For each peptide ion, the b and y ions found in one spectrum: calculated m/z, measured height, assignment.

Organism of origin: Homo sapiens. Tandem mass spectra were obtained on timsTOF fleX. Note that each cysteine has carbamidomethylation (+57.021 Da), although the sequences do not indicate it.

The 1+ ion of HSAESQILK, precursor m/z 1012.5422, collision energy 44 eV
425.178	84 <b4>
501.340	87 <y4>
512.210	73 <b5>
588.372	45 <y5>
640.269	100 <b6>
753.353	88 <b7>
788.451	26 <y7>
866.437	34 <b8>
875.483	68 <y8>

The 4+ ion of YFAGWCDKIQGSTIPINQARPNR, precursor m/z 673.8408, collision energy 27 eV
382.176	53 <b3>
386.215	54 <y3>
428.231	67 <y7^2+>
533.299	100 <y9^2+>
712.392	33 <y13^2+>
900.334	10 <b7>

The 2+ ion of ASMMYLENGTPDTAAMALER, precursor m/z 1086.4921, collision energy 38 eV
304.162	100 <y2>
417.246	44 <y3>
488.283	57 <y4>
584.221	31 <b5>
697.305	54 <b6>
826.347	44 <b7>
997.412	16 <b9>
1074.525	19 <y10>
1098.459	52 <b10>
1175.573	28 <y11>
1232.594	41 <y12>
1346.637	35 <y13>

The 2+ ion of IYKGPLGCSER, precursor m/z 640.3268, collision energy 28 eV
405.250	63 <b3>
608.246	91 <y5>
721.330	75 <y6>
875.404	100 <y8>
1003.499	21 <y9>
1166.562	31 <y10>

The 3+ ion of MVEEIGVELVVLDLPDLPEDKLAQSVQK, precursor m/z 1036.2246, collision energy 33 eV
489.201	57 <b4>
602.285	22 <b5>
621.838	64 <y11^2+>
659.307	44 <b6>
758.375	56 <b7>
784.420	54 <y14^2+>
840.962	69 <y15^2+>
887.418	76 <b8>
898.475	46 <y16^2+>
1004.552	100 <y18^2+>
1054.086	63 <y19^2+>
1099.570	11 <b10>
1175.149	51 <y21^2+>
1224.683	59 <y22^2+>
1253.194	56 <y23^2+>
1309.736	25 <y24^2+>
1311.723	46 <b12>
1438.779	100 <y26^2+>